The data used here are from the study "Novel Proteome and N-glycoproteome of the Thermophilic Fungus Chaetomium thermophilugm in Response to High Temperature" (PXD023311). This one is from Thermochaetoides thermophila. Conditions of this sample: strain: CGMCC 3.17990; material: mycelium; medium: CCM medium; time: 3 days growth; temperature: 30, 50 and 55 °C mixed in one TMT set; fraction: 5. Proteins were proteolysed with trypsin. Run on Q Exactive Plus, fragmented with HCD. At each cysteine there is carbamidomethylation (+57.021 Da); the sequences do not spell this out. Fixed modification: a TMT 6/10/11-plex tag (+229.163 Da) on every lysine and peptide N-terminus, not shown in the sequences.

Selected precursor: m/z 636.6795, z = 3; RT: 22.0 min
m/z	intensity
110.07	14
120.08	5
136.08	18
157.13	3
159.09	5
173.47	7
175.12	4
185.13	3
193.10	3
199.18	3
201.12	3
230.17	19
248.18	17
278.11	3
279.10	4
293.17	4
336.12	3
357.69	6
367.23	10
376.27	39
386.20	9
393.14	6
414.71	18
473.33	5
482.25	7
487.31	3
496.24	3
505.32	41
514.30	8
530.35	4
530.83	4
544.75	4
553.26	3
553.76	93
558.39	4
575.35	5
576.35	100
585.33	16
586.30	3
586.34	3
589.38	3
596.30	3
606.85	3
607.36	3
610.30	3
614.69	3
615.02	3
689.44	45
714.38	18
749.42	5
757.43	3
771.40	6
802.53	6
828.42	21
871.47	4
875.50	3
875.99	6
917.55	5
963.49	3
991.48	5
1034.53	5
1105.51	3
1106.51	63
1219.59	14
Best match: HFAEGGYDIIAEK [secure]
Modifications: only the fixed ones | Formula: C82[13C]8H136N18[15N]2O25 | Monoisotopic mass: 1907.0195 Da | Explained intensity: 83% | Bonds covered: 12 of 12 | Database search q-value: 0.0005 | Protein: 5-methyltetrahydropteroyltriglutamate-homocysteine S-methyltransferase-like protein (CTHT_0007760, G0RYS8) | Position in protein: 270-282 | Taxon: Chaetomium thermophilum | Measured neutral mass: 1907.017 Da | Order taken from the database: none
Peak identities: Imm-H 110.07, Imm-F 120.08, Imm-Y 136.08, internal IA-CO 157.13, internal IA 185.13, whole tag 230.17, internal GGY 278.11, internal YD 279.10, b3 2+ 293.17, internal GYD 336.12, b4 2+ 357.69, b1 367.23, y1 376.27, b5 2+ 386.20, internal GGYD 393.14, b6 2+ 414.71, y2-H2O 487.31, b7 2+ 496.24, y2 505.32, b2 514.30, b8-H2O 2+ 544.75, b8 2+ 553.76, y3 576.35, b3 585.33, b9 2+ 610.30, y4 689.44, b4 714.38, b5 771.40, y5 802.53, b6 828.42, y6 917.55, a7 963.49, b7 991.48, b8 1106.51, b9 1219.59